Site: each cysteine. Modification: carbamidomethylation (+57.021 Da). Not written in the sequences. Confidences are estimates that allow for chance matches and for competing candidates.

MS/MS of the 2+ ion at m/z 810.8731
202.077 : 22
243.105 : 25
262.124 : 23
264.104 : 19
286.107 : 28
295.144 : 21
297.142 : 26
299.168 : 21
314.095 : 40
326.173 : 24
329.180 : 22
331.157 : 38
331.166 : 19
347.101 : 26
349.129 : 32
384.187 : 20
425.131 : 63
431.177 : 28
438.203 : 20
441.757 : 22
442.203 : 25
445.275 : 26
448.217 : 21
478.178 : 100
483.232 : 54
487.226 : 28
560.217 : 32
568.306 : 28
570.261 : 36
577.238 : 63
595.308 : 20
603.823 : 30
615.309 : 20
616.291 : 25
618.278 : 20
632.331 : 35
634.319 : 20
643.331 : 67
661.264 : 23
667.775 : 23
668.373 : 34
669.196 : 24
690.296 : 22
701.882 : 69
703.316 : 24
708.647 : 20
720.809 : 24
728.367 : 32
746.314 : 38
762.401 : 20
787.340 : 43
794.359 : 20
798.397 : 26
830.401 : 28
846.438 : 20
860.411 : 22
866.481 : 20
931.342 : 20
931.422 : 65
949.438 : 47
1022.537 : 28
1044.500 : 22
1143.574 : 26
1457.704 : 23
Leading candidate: AGWSVSDLDLVESNE (0.65)
Neutral mass: 1619.732 Da
Peak identities: y3 349.129, internal SDLD 431.177, y4 478.178, b5-H2O 483.232, y5-NH3 560.217, b6-H2O 570.261, y5 577.238, b7 703.316, y7-H2O 787.340, b9 931.422, b10 1044.500, b11 1143.574

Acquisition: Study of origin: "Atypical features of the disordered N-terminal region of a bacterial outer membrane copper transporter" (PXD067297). Source species: Caulobacter vibrioides NA1000. Recorded for this sample: strain: NA1000; medium: PYE. The sample was digested using trypsin. Note that the instrument was timsTOF Pro.